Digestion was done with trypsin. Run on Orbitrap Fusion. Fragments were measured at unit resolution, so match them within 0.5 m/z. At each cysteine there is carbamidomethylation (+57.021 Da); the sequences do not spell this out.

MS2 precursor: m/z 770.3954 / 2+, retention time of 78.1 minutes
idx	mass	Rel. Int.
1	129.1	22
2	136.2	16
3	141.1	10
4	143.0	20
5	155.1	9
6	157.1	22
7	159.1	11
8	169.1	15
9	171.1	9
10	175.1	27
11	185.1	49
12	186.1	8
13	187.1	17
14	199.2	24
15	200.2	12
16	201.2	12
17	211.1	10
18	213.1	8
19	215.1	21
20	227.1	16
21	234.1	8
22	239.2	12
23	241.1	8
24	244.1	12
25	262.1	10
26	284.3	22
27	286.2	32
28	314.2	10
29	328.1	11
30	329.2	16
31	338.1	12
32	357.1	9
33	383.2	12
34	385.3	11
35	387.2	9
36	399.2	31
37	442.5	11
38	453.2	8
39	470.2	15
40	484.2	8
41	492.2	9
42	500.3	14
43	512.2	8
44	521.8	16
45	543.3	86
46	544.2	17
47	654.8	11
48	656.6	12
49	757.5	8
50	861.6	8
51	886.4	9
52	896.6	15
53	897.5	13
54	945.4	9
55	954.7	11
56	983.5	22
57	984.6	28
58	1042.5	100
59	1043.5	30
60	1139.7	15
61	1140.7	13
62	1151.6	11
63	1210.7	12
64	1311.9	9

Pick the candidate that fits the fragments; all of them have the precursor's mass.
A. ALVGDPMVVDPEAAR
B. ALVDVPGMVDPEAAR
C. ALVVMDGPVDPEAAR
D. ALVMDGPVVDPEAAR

B

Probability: 99%
Fragment matches: 175.1 -> y1+, 543.3 -> y5+, 757.5 -> y7+, 945.4 -> y9+, 1042.5 -> y10+, 521.8 -> y10++, 185.1 -> b2+, 284.3 -> b3+, 399.2 -> b4+, 470.2 -> a5+, 157.1 -> y1-H2O+ or a2+, 544.2 -> y5+ iso1, 1043.5 -> y10+ iso1